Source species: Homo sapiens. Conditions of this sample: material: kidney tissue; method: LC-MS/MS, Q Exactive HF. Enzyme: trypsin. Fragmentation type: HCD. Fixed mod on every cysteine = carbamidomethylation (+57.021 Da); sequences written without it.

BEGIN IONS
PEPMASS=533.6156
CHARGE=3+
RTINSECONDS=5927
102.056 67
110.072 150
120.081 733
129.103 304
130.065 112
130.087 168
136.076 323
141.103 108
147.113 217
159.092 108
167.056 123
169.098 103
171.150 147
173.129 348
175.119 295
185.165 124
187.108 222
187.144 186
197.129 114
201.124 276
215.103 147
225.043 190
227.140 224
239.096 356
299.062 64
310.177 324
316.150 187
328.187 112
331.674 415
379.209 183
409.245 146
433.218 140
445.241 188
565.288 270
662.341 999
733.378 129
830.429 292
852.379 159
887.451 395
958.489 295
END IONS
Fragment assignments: 662.341 y5; 120.081 Imm-F; 331.674 y5²⁺; 887.451 y8; 173.129 internal TV-CO; 310.177 b3-H2O; 958.489 y9; 175.119 y1; 830.429 y7; 201.124 internal TV; 565.288 y4; 227.140 b2; 187.108 internal VD-CO; 316.150 internal TVD; 379.209 y3; 215.103 internal VD; 409.245 b4-H2O; 733.378 y6; 328.187 b3; 141.103 internal PA-CO; 159.092 Imm-W; 169.098 internal PA
Peptide: [Acetyl]-ALTVDVAGPAPWGFR 99%
Elemental formula: C75H111N19O20; Intensity explained: 67%; Bonds covered: 10 of 14; Species: Homo sapiens